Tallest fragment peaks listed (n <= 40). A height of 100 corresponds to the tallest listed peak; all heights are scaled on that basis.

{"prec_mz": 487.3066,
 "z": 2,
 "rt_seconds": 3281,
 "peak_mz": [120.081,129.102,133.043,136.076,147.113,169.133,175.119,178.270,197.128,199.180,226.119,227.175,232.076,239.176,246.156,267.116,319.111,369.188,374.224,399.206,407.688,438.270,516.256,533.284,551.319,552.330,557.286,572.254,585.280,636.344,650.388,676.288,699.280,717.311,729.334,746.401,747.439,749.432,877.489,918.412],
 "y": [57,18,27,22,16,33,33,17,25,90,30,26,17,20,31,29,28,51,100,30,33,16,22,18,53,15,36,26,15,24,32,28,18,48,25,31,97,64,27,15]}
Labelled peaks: y7++ (374.22), y7+ (747.44), a2+ (199.18), y5+ (551.32), y6+ (650.39), b2+ (227.18), imm. Y (136.08), y1-H2O+ (129.10), int(PVGAL) (438.27), y1+ (147.11)
Candidates:
1) LLPVGALYK - near certain, 99%
Formula: C48H80N10O11; Monoisotopic mass: 972.6008 Da; Error: -2.2 ppm; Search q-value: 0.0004; Protein match: 6-pyruvoyl tetrahydrobiopterin synthase (Pts, Q9R1Z7); Residues: 120-128

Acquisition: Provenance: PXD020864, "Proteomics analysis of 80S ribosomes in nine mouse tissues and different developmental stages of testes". The sample was taken from Mus musculus. The study profiles the protein composition of 80S monosomes purified from nine adult mouse tissues to look for tissue-specific ribosome heterogeneity. It also profiles testes at 1, 2, 3 and 4 weeks after birth to follow ribosome composition during testis development. Recorded for this sample: material: kidney; time: adult; extract: 80S ribosome (monosome) proteins. Proteolysis was carried out with trypsin. Fragmentation was carried out by HCD, with Orbitrap Fusion Lumos as the instrument.